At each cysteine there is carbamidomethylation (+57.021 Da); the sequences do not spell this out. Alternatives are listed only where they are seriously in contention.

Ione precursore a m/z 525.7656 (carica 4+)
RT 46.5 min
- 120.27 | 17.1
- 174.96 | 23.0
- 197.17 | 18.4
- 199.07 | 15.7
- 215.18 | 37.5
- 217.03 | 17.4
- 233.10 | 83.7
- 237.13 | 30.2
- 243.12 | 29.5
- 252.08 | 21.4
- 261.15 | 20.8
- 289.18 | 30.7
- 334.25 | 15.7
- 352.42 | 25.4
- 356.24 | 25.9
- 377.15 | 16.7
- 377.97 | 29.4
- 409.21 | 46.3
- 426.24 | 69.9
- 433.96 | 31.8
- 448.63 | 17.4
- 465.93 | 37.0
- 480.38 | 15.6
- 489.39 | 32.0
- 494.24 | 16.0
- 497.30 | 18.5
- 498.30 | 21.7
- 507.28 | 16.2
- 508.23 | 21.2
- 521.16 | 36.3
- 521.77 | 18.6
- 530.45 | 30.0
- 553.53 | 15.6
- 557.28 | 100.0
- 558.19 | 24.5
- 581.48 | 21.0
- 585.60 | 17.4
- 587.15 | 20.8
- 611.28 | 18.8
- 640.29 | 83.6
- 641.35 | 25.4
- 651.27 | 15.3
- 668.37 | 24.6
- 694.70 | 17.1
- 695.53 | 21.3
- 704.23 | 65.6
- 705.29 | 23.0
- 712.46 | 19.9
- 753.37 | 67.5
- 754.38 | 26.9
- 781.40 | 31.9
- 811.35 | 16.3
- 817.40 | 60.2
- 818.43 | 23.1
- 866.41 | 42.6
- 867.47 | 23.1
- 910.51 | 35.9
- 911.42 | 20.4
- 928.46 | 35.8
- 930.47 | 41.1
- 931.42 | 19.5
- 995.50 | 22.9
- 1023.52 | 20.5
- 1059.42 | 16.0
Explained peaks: a2 at 233.10; b2-H2O at 243.12; b2 at 261.15; y2 at 289.18; y6^2 or y3-NH3 at 409.21; y3 at 426.24; y7^2 at 465.93; b4 at 497.30; y8^2 at 530.45; y4 at 557.28; y4+i at 558.19; y9^2 at 587.15; b5 at 611.28; y10^2 at 651.27; y11^2 at 694.70; y5 at 704.23; y5+i at 705.29; b6 at 712.46; b7-H2O at 781.40; y6 at 817.40; y6+i at 818.43; b8 at 928.46; y7 at 930.47; y7+i at 931.42; b9-H2O at 1023.52; y8 at 1059.42
Peptide: FIVHNTSELELLM[Oxidation]MHNR, 0.95 or FIVHNTSELELLMM[Oxidation]HNR, 0.05
PTMs: oxidation on M13; Monoisotopic mass: 2099.0292 Da; Precursor mass error: +1.9 ppm; Explained intensity: 48%

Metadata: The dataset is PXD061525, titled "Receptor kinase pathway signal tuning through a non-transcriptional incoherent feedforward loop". The specimen is from Arabidopsis thaliana. Experimental condition: treatment: CLE45 peptide; material: roots; dose: 20 nM; time: 3 h treatment; extract: anti-GFP immunoprecipitate, gel lane 15-250 kDa. Peptides were generated by digestion with trypsin. Instrument used: Orbitrap Fusion. MS2 resolution: low (0.5 m/z tolerance).